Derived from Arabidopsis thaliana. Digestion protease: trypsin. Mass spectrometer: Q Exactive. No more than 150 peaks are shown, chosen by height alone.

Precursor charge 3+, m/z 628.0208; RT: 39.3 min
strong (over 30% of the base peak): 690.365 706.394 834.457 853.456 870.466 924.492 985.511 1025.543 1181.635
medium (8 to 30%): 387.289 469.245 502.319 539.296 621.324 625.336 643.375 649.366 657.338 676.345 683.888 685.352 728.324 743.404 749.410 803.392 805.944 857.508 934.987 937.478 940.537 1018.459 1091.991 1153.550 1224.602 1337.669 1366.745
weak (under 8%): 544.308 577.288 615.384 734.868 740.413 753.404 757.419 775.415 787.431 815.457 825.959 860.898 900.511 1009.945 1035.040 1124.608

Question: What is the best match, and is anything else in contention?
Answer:
#1 TLTSLK[Carbamidomethyl]GVTAFGFDLVR (0.90)

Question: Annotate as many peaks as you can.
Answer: y5+ at 649.366 | y6+ at 706.394 | y13++ at 740.413 | y14-NH3++ at 775.415 | y15++ at 834.457 | y7+ at 853.456 | b8+ at 857.508 | y8+ at 924.492 | b9-H2O+ at 940.537 | y9+ at 1025.543 | y10+ at 1124.608 | y11+ at 1181.635 | y12+ at 1366.745

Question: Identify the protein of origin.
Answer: 5-methyltetrahydropteroyltriglutamate--homocysteine methyltransferase 1 (MS1, O50008), residues 254 to 270; number of other genes with the same peptide: 4.

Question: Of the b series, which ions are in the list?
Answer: b8.

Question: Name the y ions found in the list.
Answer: y5, y6, y7, y8, y9, y10, y11, y12, y13 and y15.